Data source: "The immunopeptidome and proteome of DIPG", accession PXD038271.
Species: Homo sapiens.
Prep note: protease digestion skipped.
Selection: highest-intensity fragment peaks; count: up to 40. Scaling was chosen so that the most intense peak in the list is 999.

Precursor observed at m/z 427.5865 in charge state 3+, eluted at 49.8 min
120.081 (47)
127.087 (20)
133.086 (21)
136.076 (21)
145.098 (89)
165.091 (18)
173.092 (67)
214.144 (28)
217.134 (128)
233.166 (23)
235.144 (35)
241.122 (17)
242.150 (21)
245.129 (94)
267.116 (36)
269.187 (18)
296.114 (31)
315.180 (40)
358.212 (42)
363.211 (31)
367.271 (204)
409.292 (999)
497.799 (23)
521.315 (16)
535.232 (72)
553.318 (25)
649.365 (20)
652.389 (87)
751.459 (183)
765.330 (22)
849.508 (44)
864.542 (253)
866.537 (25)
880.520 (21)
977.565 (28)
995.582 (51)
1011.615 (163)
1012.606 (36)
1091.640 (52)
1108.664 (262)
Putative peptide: ATPFLVVRHQL
Certainty: confident
Formula: C60H97N17O14
Theoretical neutral mass: 1279.7401 Da
Error: -1.9 ppm
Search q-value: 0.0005
Protein match: Cytochrome c oxidase subunit 7C, mitochondrial (COX7C, P15954)
Position in protein: 50-60
Measured neutral mass: 1279.738 Da
Residues the ladder does not order: A1-T2, R8-L11
Matched peaks: y4 at 553.318; y5 at 652.389; y6 at 751.459; y7 at 864.542; y8 at 1011.615; y9 at 1108.664; b2 at 173.092; y8-NH3 2+ at 497.799; y9-NH3 at 1091.640; a2 at 145.098; a3 at 242.150; int(PFL) at 358.212; F immonium at 120.081